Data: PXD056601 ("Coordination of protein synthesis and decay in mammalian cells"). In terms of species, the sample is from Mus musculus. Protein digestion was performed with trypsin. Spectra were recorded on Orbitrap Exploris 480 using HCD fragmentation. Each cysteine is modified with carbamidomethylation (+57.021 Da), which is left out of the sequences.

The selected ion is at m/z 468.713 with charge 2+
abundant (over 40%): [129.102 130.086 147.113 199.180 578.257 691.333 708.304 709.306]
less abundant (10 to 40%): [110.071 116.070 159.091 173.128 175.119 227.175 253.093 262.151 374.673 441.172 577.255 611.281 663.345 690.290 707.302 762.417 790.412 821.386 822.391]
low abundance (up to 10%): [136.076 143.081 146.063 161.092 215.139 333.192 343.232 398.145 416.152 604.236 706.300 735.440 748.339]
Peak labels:
147.113  y1
333.192  y2
611.281  y4
748.339  y5
374.673  y5++
441.172  b4
604.236  b5
129.102  y1-H2O
130.086  y1-NH3
161.092  a2
110.071  immonium H
136.076  immonium Y
159.091  immonium W
Sequences that fit:
  STHDYWK	99%
Mods: none | Monoisotopic mass: 935.4137 Da | Protein: Inorganic pyrophosphatase (Ppa1, Q9D819) | Neutral mass: 935.411 Da